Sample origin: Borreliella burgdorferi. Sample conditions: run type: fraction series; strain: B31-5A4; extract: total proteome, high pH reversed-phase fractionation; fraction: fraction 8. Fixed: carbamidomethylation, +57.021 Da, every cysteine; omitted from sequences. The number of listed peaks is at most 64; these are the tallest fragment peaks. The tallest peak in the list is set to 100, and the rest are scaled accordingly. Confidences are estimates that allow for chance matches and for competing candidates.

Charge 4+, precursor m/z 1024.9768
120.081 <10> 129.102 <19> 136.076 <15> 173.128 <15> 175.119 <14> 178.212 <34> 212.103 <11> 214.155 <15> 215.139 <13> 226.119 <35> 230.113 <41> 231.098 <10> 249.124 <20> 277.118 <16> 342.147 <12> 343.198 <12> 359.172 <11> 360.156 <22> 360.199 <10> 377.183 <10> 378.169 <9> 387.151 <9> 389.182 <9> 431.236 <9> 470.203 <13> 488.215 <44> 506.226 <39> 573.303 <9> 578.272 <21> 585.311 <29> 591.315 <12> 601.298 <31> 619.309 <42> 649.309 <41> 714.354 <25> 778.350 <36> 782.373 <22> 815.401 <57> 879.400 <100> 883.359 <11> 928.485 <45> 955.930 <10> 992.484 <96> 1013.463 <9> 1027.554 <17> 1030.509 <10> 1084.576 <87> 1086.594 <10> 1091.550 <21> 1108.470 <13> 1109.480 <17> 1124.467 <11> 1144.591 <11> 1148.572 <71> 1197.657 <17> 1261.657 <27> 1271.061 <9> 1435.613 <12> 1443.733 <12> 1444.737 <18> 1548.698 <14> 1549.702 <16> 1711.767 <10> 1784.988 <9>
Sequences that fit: none found
Neutral mass: 4095.878 Da